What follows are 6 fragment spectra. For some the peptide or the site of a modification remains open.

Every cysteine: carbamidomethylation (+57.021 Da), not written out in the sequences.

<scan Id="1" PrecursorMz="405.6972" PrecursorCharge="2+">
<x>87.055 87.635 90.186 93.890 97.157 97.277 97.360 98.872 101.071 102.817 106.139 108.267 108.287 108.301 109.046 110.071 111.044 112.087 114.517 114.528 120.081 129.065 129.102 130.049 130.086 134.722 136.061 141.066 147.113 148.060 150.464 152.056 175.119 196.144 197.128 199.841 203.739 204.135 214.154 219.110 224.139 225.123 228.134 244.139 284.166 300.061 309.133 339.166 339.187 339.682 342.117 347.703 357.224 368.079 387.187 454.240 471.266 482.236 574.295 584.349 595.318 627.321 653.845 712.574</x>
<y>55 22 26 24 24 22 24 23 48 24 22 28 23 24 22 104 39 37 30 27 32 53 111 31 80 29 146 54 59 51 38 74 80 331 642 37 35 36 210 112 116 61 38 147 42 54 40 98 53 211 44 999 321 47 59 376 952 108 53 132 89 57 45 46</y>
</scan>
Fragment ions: -
Interpretation: no peptide assigned

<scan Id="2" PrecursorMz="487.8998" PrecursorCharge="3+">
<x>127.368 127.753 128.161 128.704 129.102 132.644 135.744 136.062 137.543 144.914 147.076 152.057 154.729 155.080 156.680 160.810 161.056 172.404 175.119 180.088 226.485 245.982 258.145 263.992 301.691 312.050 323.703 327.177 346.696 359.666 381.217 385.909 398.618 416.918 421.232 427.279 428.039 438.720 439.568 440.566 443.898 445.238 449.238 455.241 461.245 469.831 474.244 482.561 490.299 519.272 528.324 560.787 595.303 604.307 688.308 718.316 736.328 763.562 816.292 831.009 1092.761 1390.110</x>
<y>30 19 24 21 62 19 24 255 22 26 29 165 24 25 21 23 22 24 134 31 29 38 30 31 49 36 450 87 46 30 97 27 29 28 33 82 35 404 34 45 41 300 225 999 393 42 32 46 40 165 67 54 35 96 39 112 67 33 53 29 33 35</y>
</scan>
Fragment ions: y1 +R (175.119); y5++ (323.703); y6++ +D (381.217); y8++ +FE (519.272); b6 (816.292); y3-NH3 (427.279); y4-NH3 (528.324); y9-H3PO4++ (560.787); y10-H3PO4++ (604.307); b3-H3PO4 (327.177); b4-H3PO4 (474.244); b6-H3PO4 (718.316); b6-H3PO4++ (359.666); b10-H3PO4++ (595.303); precursor-H3PO4+++ (455.241)
Interpretation: RST(+79.97)FEDTTLRR
Estimated probability: 75%
Runners-up: RS(+79.97)TFEDTTLRR - 20%
Too few site-determining ions to place the modification firmly.

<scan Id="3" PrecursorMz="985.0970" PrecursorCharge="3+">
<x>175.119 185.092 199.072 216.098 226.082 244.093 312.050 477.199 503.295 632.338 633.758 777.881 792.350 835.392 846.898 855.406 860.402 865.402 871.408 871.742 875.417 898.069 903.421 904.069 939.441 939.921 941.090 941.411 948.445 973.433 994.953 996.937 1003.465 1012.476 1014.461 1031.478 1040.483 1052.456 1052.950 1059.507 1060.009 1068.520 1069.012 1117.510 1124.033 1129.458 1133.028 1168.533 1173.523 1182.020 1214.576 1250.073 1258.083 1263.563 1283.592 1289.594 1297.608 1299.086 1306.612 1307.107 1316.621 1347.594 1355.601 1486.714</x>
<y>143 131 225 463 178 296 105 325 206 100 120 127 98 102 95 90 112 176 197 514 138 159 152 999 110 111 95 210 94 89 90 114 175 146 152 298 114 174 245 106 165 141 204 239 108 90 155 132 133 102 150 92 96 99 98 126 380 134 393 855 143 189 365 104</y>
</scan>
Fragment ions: y1 +R (175.119); y4 +LTN (503.295); y5 +E (632.338); y7 +NE (875.417); y9 +S(+79.97)S (1129.458); y10++ +H (633.758); y13++ +GLF (792.350); y16++ +AHS (939.921); y17++ +N (996.937); y19++ +LQ (1117.510); y20++ +E (1182.020); y21++ +Y (1263.563); y23++ +PS (1355.601); y23+++ (904.069); b2 +NE (244.093); b11 (1283.592); y9-H3PO4 (1031.478); y10-H3PO4 (1168.533); y15-H3PO4++ (855.406); y18-NH3++ (1052.456); y19-H3PO4++ (1068.520); y20-H3PO4++ (1133.028); y20-NH3++ (1173.523); y21-H3PO4++ (1214.576); y22-H3PO4++ (1258.083); y23-H3PO4++ (1306.612); b2-H2O (226.082); b15-H2O++ (835.392); a2 (216.098); internal PS (185.092); internal EPSY (477.199); y18-NH3++ isotope (1052.950); y19-H3PO4++ isotope (1069.012); y23-H3PO4++ isotope (1307.107)
Interpretation: NEPSYELQNAHSGLFHS(+79.97)SNEELTNR
Estimated probability: 50%
Runners-up: NEPSYELQNAHSGLFHSS(+79.97)NEELTNR - 50%
Too few site-determining ions to place the modification firmly.

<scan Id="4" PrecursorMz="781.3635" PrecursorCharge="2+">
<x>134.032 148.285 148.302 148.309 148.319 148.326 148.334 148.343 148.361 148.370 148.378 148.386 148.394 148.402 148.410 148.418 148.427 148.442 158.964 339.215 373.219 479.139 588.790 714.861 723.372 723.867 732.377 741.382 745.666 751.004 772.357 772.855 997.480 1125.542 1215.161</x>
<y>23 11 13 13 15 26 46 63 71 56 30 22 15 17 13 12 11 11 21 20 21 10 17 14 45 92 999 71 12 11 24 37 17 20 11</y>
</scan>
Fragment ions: -
Interpretation: not identified

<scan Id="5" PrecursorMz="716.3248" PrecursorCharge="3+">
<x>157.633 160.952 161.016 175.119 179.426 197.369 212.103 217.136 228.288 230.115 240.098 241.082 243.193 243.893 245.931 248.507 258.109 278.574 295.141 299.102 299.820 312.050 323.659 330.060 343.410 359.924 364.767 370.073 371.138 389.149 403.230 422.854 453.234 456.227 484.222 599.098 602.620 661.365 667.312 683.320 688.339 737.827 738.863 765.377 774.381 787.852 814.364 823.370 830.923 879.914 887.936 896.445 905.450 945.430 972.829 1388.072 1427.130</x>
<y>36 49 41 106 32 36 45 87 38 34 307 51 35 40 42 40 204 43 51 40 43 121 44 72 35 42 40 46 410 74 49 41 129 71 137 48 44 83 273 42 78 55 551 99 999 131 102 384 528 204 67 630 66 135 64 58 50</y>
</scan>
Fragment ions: y1 +R (175.119); y3 +VE (403.230); y12++ (787.852); y13++ +A (823.370); y14++ +I (879.914); y15++ +M (945.430); b2 +EQ (258.109); b3 +M (389.149); y7-H3PO4++ (453.234); y11-H3PO4++ (688.339); y12-H3PO4++ (738.863); y13-H3PO4++ (774.381); y13-H2O++ (814.364); y14-H3PO4++ (830.923); y15-H3PO4++ (896.445); b2-H2O (240.098); b2-NH3 (241.082); b3-H2O (371.138); b4-H2O (484.222); a2 (230.115)
Interpretation: EQMIATNQLDNRYS(+79.97)VER
Estimated probability: 99%
Precursor error: +0.5 ppm

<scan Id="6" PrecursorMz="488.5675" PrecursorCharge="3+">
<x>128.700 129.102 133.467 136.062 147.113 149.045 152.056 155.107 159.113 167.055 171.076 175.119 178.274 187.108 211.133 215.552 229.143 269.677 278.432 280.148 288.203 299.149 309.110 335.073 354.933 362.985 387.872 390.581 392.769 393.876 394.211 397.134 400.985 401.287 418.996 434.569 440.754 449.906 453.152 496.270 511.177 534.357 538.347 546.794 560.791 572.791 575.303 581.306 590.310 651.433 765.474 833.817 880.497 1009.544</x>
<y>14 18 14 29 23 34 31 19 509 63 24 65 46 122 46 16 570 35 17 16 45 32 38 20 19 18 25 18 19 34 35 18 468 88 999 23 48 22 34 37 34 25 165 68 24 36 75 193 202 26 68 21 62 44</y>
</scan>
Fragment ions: y1 +R (175.119); y2 +L (288.203); y3 +L (401.287); y4 +H (538.347); y4++ (269.677); y5 +I (651.433); y6 +N (765.474); y7 +D (880.497); y7++ (440.754); y8 +E (1009.544); b2 +SV (187.108); y8-H2O++ (496.270); y9-H3PO4++ (546.794); y10-H3PO4++ (590.310); a2 (159.113)
Interpretation: SVST(+79.97)EDNIHLLR
Estimated probability: 65%
Runners-up: SVS(+79.97)TEDNIHLLR - 35%
Too few site-determining ions to place the modification firmly.

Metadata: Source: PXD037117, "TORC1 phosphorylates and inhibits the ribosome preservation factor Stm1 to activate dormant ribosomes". The study's record names Saccharomyces cerevisiae and Homo sapiens. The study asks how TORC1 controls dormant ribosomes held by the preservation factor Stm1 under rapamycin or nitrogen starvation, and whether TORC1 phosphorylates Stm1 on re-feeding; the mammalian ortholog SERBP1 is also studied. Mass spectrometer: Orbitrap Fusion Lumos.